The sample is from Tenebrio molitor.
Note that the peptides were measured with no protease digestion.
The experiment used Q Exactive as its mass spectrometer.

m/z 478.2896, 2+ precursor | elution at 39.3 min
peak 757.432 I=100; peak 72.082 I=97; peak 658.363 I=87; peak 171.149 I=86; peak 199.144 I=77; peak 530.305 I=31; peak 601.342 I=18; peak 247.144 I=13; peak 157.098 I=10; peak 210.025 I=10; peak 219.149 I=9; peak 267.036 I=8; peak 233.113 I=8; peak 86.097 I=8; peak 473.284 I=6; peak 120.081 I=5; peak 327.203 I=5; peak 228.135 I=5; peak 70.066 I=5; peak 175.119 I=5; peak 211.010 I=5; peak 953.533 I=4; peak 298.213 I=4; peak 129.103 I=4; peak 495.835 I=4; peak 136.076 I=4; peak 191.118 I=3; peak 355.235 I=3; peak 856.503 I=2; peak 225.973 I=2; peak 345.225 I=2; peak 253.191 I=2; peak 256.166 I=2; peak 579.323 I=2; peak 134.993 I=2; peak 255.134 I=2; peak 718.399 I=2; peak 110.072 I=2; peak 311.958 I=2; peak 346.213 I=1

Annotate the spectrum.
175.119 → y1
345.225 → y3
473.284 → y5
530.305 → y6
601.342 → y7
658.363 → y8
757.432 → y9
856.503 → y10
199.144 → b2
298.213 → b3
355.235 → b4
171.149 → a2
129.103 → int(VG-CO)
157.098 → int(VG)
228.135 → int(VGA)
256.166 → int(VVG)
327.203 → int(VVGA)
72.082 → immonium V
86.097 → immonium L/I

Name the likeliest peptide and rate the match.
VVVGAGGAGLR (99%)

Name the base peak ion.
You are looking at y9 at m/z 757.432, which corresponds to the last 9 residues (VGAGGAGLR), charge 1+.

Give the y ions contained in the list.
y1, y3, y5, y6, y7, y8, y9 and y10.